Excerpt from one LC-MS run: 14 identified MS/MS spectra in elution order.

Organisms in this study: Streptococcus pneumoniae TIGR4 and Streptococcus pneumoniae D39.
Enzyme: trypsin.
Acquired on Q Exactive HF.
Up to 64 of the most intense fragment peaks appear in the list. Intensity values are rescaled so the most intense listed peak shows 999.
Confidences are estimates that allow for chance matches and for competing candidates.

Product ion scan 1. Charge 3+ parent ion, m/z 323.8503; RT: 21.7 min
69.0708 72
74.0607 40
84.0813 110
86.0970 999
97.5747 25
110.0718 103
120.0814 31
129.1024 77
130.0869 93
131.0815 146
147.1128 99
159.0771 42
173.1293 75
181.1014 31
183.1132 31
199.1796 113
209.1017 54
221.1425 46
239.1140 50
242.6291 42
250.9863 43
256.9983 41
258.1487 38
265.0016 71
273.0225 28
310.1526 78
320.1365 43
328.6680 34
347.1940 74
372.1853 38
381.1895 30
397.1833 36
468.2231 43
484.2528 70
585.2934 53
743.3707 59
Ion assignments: 74.0607 is y1^2; 84.0813 is Imm-K-NH3; 86.0970 is Imm-L/I; 110.0718 is Imm-H; 129.1024 is y1-H2O; 130.0869 is y1-NH3; 131.0815 is internal SA-CO; 147.1128 is y1; 159.0771 is internal SA; 199.1796 is a2; 209.1017 is internal HA; 239.1140 is internal TH; 242.6291 is y4^2; 258.1487 is y2-H2O; 310.1526 is internal ATH; 328.6680 is y6^2; 347.1940 is y3; 372.1853 is y7^2; 381.1895 is internal ATHA; 397.1833 is internal SATH; 484.2528 is y4; 585.2934 is y5; 743.3707 is y7
Ranked matches: {"ILSATHAEK": "99%"}
PTMs: none

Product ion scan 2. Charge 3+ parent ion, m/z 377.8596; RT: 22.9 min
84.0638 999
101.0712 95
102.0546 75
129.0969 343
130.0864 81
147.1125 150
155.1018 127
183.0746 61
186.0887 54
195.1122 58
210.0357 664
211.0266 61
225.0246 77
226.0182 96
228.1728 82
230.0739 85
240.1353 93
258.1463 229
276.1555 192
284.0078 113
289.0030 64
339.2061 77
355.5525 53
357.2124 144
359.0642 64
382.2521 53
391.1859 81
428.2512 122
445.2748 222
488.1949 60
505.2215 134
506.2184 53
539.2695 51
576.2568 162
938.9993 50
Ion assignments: 101.0712 is Imm-Q; 102.0546 is Imm-E; 130.0864 is y1-NH3; 147.1125 is y1; 228.1728 is b2; 258.1463 is y2-H2O; 276.1555 is y2; 339.2061 is b3-H2O; 357.2124 is b3; 391.1859 is y3; 428.2512 is b4; 488.1949 is y4-NH3; 505.2215 is y4; 576.2568 is y5
Ranked matches: {"KVEAQANDEK": "99%"}
PTMs: none

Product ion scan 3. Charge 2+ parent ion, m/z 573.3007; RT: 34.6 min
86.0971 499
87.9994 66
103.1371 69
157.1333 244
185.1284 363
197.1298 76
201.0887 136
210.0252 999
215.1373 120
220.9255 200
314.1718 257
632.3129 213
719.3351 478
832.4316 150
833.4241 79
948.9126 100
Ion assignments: 86.0971 is Imm-L/I; 157.1333 is a2; 185.1284 is b2; 201.0887 is internal AE; 314.1718 is b3; 632.3129 is y6; 719.3351 is y7; 832.4316 is y8
Ranked matches: {"IAELSGGQNTR": "90%"}
PTMs: none

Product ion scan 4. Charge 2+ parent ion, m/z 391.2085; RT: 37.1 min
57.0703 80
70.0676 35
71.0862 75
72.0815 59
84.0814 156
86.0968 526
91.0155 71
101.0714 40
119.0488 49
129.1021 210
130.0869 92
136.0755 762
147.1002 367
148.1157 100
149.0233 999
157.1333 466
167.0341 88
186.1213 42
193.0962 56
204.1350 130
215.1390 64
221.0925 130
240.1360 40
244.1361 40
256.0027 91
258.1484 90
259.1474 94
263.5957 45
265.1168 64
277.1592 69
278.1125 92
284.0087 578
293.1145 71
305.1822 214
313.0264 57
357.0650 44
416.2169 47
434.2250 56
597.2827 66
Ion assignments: 84.0814 is Imm-K-NH3; 86.0968 is Imm-L/I; 129.1021 is y1-H2O; 130.0869 is y1-NH3; 136.0755 is Imm-Y; 157.1333 is a2; 204.1350 is y2; 305.1822 is y3; 416.2169 is y4-H2O; 434.2250 is y4; 597.2827 is y5
Ranked matches: {"ALYETGK": "98%"}
PTMs: none

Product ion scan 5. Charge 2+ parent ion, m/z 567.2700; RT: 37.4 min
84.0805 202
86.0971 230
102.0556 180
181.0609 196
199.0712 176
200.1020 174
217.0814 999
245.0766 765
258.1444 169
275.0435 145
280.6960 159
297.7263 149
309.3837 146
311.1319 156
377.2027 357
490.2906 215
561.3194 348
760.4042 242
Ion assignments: 84.0805 is Imm-K-NH3; 86.0971 is Imm-L/I; 102.0556 is Imm-E; 200.1020 is internal AQ; 217.0814 is a2; 245.0766 is b2; 258.1444 is y2-H2O; 377.2027 is y3; 490.2906 is y4; 561.3194 is y5
Ranked matches: {"DEEAQALTEK": "90%"}
PTMs: none

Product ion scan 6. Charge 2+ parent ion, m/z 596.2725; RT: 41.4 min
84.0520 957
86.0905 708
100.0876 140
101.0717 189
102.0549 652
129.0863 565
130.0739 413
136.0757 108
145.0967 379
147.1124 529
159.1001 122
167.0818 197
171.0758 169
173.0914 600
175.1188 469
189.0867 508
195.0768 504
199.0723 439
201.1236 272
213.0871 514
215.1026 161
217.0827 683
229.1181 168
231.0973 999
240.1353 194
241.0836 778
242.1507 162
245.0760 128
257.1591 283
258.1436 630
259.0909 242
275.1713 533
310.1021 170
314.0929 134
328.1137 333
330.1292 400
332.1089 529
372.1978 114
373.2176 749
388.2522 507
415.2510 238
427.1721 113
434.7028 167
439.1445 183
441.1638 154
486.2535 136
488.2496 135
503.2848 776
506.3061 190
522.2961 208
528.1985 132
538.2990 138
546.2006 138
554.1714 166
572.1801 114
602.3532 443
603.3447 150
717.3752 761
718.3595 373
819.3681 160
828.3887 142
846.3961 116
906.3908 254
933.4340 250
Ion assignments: 101.0717 is Imm-Q; 102.0549 is a1; 147.1124 is y1; 231.0973 is a2; 241.0836 is b2-H2O; 257.1591 is y2-H2O; 258.1436 is y2-NH3; 259.0909 is b2; 275.1713 is y2; 328.1137 is b3-H2O; 330.1292 is internal DVD; 332.1089 is internal SED; 388.2522 is y3; 486.2535 is y4-NH3; 503.2848 is y4; 572.1801 is b5-H2O; 602.3532 is y5; 717.3752 is y6; 933.4340 is y8
Ranked matches: {"EESEDVDLQK": "99%"}
PTMs: none

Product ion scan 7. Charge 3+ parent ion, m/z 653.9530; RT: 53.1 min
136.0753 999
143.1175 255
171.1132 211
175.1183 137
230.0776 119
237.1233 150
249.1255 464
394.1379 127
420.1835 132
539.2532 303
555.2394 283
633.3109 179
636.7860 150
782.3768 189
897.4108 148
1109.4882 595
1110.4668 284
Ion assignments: 136.0753 is Imm-Y; 175.1183 is y1; 539.2532 is y4; 555.2394 is y9^2; 636.7860 is y10^2; 782.3768 is y6; 897.4108 is y7; 1109.4882 is y9
Ranked matches: {"LYM(ox)TYYPDDKDSYNR": "90%"}
PTMs: oxidation on M3

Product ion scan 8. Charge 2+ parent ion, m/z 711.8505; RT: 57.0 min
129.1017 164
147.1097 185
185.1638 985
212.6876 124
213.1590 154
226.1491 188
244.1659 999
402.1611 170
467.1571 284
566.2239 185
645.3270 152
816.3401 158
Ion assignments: 129.1017 is y1-H2O; 185.1638 is a2; 213.1590 is b2; 244.1659 is y2; 402.1611 is internal QTGD; 467.1571 is internal DGFM(ox); 645.3270 is y6
Ranked matches: {"VIDGFM(ox)VQTGDPK": "90%"}
PTMs: oxidation on M6

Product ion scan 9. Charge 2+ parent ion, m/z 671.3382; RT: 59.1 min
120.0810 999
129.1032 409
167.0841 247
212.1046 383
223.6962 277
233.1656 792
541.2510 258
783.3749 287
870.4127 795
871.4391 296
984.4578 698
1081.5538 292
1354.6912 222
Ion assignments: 120.0810 is Imm-F; 129.1032 is y1-H2O; 212.1046 is internal PN; 233.1656 is a2; 541.2510 is y10^2; 783.3749 is y7; 870.4127 is y8; 984.4578 is y9
Ranked matches: {"LFPNSSSYEGIK": "90%"}
PTMs: none

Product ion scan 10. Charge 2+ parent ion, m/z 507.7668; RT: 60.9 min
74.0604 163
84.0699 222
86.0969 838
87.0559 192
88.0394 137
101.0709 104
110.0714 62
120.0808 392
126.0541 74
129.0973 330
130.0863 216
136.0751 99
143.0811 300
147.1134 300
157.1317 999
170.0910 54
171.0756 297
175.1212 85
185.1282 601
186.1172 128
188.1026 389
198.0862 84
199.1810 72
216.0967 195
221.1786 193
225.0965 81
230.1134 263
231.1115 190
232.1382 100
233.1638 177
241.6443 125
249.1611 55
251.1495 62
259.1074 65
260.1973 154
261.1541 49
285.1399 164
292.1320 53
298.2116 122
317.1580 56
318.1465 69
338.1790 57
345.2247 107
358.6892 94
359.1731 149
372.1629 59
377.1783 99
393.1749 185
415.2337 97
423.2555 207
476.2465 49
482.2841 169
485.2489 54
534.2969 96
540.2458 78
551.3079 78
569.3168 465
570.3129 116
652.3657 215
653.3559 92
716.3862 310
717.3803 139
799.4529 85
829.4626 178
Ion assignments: 74.0604 is Imm-T; 86.0969 is Imm-L/I; 87.0559 is a1; 101.0709 is Imm-Q; 120.0808 is Imm-F; 130.0863 is y1-NH3; 136.0751 is Imm-Y; 147.1134 is y1; 188.1026 is a2; 198.0862 is b2-H2O; 216.0967 is b2; 260.1973 is y2; 359.1731 is internal FTQ-H2O; 377.1783 is internal FTQ; 393.1749 is internal TQY; 423.2555 is y3; 534.2969 is y4-NH3; 540.2458 is internal FTQY; 551.3079 is y4; 652.3657 is y5
Ranked matches: {"NTFTQYLK": "99%"}
PTMs: none
Looks chimeric with: AILFSHLGR (2+, m/z 507.30): 185.1282 is b2; 232.1382 is y2; 298.2116 is b3; 345.2247 is y3; 482.2841 is y4; 569.3168 is y5; 716.3862 is y6; 829.4626 is y7

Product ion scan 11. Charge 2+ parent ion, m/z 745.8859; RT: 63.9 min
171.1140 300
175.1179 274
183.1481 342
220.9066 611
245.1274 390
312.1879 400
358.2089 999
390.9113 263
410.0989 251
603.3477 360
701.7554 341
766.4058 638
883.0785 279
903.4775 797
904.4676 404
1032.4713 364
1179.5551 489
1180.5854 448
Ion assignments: 171.1140 is a2; 175.1179 is y1; 245.1274 is y2-NH3; 312.1879 is b3; 358.2089 is y3-NH3; 603.3477 is y5; 766.4058 is y6; 903.4775 is y7
Ranked matches: {"TPIFEHYEVISR": "90%"}
PTMs: none

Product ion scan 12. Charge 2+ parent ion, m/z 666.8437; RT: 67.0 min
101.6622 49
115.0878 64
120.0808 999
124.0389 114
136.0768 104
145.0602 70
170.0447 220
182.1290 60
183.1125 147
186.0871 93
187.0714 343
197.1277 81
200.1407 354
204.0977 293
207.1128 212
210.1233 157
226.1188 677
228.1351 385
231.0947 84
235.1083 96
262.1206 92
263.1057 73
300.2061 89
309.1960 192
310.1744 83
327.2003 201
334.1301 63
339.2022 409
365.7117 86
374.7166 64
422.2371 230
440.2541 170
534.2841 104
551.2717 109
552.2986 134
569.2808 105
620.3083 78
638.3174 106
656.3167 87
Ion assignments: 120.0808 is Imm-F; 186.0871 is y2-H2O; 187.0714 is y2-NH3; 197.1277 is internal VP; 200.1407 is a2; 204.0977 is y2; 207.1128 is internal SF-CO; 210.1233 is b2-H2O; 226.1188 is internal PQ; 228.1351 is b2; 235.1083 is internal SF; 262.1206 is internal FN; 309.1960 is b3-H2O; 310.1744 is b3-NH3; 327.2003 is b3; 339.2022 is internal PQL
Ranked matches: {"QVVPQLTESFNA": "90%"}
PTMs: none

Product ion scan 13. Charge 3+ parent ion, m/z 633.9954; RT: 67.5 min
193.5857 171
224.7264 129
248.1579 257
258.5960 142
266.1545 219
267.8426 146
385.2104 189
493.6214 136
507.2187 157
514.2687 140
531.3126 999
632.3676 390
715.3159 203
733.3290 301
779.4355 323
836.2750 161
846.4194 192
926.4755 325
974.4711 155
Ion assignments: 248.1579 is y2; 385.2104 is internal TPSV; 531.3126 is y5; 632.3676 is y6; 715.3159 is b7-H2O; 733.3290 is b7; 779.4355 is y7; 846.4194 is b8; 974.4711 is b9
Ranked matches: {"TSKEETGIQFFTPSVTK": "90%"}
PTMs: none

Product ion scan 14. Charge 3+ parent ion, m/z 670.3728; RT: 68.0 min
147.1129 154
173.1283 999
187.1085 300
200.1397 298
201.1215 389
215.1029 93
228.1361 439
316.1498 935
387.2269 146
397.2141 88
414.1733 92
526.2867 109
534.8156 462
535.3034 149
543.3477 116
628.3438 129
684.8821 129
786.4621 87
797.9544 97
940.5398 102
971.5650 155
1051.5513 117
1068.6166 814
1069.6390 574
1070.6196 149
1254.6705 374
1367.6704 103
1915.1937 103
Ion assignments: 147.1129 is y1; 173.1283 is a2; 187.1085 is internal DV-CO; 200.1397 is internal LN-CO; 201.1215 is b2; 215.1029 is internal DV; 228.1361 is internal LN; 316.1498 is b3; 397.2141 is b4-H2O; 534.8156 is y10^2; 543.3477 is y5; 797.9544 is y15^2; 971.5650 is y9; 1068.6166 is y10; 1254.6705 is y12
Ranked matches: {"SIDVLNIGEPANSRPVTVK": "90%"}
PTMs: none